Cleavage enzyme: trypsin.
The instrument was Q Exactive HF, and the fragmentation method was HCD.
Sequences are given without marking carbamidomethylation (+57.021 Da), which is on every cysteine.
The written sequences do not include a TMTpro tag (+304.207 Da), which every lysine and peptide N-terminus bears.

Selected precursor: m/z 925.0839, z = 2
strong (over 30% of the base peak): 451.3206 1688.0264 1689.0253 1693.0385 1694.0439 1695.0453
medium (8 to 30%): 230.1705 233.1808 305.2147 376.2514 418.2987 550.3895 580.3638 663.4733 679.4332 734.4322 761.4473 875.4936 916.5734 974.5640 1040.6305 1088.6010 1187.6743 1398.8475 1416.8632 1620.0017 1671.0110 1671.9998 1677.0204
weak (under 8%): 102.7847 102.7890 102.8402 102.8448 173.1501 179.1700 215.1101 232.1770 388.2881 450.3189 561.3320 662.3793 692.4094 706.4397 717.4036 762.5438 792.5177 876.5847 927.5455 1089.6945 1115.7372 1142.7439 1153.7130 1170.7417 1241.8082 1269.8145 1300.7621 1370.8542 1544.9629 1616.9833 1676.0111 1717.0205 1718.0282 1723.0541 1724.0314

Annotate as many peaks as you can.
whole tag at 305.21, b1 at 418.30, y1 at 451.32, y2 at 580.36, y3 at 679.43, a3 at 706.44, b3-NH3 at 717.40, b3 at 734.43, y4 at 792.52, p-NH3++ at 916.57, b5-NH3 at 927.55, b6-NH3 at 1040.63, y7 at 1115.74, a7 at 1142.74, b7-NH3 at 1153.71, b7 at 1170.74, a8 at 1241.81, b8 at 1269.81, a9 at 1370.85, b9 at 1398.85

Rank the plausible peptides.
ICRPLLIVEK
Conf.: confident

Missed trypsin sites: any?
None present.

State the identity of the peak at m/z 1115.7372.
m/z 1115.7372 is assigned as y7, that is, the last 7 residues (PLLIVEK), charge 1+.

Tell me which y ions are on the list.
y1, y2, y3, y4 and y7.